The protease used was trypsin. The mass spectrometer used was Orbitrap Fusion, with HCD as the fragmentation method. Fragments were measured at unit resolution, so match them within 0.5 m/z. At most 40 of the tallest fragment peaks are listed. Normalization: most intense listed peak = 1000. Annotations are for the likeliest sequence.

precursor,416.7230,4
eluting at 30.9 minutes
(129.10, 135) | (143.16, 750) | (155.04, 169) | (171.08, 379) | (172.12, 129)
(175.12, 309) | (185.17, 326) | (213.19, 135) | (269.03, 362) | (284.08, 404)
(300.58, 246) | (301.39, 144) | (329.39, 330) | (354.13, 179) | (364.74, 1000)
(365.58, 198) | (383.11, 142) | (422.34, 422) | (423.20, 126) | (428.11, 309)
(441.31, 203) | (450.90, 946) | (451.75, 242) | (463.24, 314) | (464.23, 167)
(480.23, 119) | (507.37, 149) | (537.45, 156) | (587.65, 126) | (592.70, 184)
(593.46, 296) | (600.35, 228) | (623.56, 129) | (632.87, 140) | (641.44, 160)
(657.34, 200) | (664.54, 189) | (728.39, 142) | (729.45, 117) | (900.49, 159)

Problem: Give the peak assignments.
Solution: 143.16 is a2; 171.08 is b2; 175.12 is y1; 284.08 is b3; 329.39 is y5^2; 364.74 is y6^2; 383.11 is b4 or b8^2; 422.34 is y7^2; 428.11 is y12^3; 450.90 is y8^2; 463.24 is y3; 480.23 is b5; 507.37 is y9^2; 537.45 is b6; 600.35 is y4; 641.44 is y12^2; 657.34 is y5; 728.39 is y6; 900.49 is y8

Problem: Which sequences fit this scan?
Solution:
  AVLVPGNIGDAGHC[+57.0215]KR, probability 99%

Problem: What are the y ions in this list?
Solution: y1, y3, y4, y5, y6, y7, y8, y9 and y12.

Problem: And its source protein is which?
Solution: Short-chain dehydrogenase/reductase SDR (TK0001_4670, A0A2N9AV94), residues 94 to 109.

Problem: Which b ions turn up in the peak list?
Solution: b2, b3, b5 and b6.

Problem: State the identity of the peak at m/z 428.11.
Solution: Identity of m/z 428.11: y12^3 - the last 12 residues (PGNIGDAGHCKR), charge 3+.